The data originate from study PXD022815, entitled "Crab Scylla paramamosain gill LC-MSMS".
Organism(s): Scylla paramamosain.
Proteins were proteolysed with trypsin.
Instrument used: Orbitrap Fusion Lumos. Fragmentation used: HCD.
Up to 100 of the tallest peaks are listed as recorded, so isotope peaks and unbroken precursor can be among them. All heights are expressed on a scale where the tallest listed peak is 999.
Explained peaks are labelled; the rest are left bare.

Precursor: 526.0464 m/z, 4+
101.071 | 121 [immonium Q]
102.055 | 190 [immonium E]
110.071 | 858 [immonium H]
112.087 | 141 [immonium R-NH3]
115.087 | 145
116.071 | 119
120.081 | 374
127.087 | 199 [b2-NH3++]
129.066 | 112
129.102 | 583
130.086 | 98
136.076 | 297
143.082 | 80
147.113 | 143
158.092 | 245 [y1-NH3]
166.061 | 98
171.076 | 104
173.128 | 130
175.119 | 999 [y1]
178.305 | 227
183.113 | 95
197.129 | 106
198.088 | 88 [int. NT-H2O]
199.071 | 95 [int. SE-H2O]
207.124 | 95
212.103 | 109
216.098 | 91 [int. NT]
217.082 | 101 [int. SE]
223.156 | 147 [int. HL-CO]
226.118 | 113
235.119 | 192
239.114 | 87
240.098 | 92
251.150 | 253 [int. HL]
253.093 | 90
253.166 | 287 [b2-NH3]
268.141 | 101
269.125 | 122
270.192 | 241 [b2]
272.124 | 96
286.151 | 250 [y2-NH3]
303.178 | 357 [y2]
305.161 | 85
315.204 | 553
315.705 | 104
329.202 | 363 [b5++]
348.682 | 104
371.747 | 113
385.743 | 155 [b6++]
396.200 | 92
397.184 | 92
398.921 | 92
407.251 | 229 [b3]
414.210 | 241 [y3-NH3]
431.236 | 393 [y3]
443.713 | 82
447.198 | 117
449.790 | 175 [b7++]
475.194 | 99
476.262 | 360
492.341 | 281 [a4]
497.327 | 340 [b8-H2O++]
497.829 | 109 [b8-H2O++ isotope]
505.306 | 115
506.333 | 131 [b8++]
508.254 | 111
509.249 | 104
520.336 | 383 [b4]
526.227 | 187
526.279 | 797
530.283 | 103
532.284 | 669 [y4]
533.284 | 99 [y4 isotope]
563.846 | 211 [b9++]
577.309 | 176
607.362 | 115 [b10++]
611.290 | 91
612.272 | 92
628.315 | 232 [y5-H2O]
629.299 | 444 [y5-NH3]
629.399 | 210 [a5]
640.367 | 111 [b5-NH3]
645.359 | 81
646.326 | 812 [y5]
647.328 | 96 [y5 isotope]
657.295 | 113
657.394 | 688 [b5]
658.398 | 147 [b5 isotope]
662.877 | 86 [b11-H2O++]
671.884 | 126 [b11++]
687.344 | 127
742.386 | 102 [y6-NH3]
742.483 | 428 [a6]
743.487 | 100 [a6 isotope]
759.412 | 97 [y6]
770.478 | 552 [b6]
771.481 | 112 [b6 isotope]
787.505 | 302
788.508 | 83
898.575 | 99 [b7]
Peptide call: LRHLHLKLDSELNTQQR (0.99)
Mods: none
Elemental formula: C90H153N31O27
Monoisotopic mass: 2100.1552 Da
Cleavages seen: 15 of 16
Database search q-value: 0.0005
Precursor neutral mass: 2100.156 Da
Residues the ladder does not order: L1-R2